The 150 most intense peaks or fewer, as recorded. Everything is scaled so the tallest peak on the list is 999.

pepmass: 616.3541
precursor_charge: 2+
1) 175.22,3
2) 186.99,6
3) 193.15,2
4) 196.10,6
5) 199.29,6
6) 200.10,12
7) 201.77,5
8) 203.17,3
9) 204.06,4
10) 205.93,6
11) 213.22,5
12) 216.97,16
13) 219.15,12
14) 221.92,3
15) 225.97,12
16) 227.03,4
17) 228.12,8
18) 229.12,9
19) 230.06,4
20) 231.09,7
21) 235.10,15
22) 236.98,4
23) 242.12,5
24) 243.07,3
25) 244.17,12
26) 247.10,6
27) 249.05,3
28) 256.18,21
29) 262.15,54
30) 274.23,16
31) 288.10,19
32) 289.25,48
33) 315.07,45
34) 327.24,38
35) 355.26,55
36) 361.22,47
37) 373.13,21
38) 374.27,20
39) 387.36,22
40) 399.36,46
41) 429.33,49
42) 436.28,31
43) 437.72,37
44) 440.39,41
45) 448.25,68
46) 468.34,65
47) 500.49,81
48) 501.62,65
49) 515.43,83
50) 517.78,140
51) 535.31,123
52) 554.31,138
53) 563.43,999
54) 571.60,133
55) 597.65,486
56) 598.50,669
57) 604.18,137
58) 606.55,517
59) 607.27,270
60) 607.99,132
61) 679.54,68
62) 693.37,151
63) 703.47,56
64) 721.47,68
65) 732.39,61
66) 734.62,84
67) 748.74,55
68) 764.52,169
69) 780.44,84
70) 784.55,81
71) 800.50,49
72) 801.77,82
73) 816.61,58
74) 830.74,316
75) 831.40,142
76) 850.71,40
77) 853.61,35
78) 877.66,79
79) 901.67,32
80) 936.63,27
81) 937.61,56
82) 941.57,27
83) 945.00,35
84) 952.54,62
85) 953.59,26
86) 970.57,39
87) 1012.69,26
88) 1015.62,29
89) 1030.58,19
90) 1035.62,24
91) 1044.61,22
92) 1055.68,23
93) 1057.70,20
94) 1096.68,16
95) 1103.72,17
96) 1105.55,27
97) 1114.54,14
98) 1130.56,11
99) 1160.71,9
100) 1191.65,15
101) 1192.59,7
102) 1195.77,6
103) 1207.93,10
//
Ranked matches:
#1 ALAVLASASSVSR - 99%
Modified residues: none
Calculated mass: 1230.6932 Da
Precursor mass error: +0.4 ppm
Share of listed intensity explained: 39%
Cleavages seen: 10 of 12
Precursor neutral mass: 1230.694 Da
Peak assignments: y2 +SR (262.15) | y3 +V (361.22) | y4 +S (448.25) | y5 +S (535.31) | y6 +A (606.55) | y7 +S (693.37) | y8 +A (764.52) | y9 +L (877.66) | b3 +ALA (256.18) | b4 +V (355.26) | b5 +L (468.34) | b9 (784.55) | b11 +SV (970.57) | b12 +S (1057.70) | y11-H2O^2+ (515.43) | b8-H2O (679.54) | b10-H2O (853.61) | b11-H2O (952.54) | a4 (327.24) | a5 (440.39) | a7 (598.50) | parent-H2O^2+ (607.27) | b11-H2O isotope (953.59)

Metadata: The sample was sourced from Populus tremula x Populus alba. Recorded for this sample: strain: INRA 717-1B4; material: leaf; extract: chitin bead affinity pull-down, SDS-PAGE gel slice in-gel tryptic digest. The proteins were cleaved with trypsin. Measurements were performed with LTQ Orbitrap Velos as the instrument. Fragment m/z values are accurate only to about 0.5.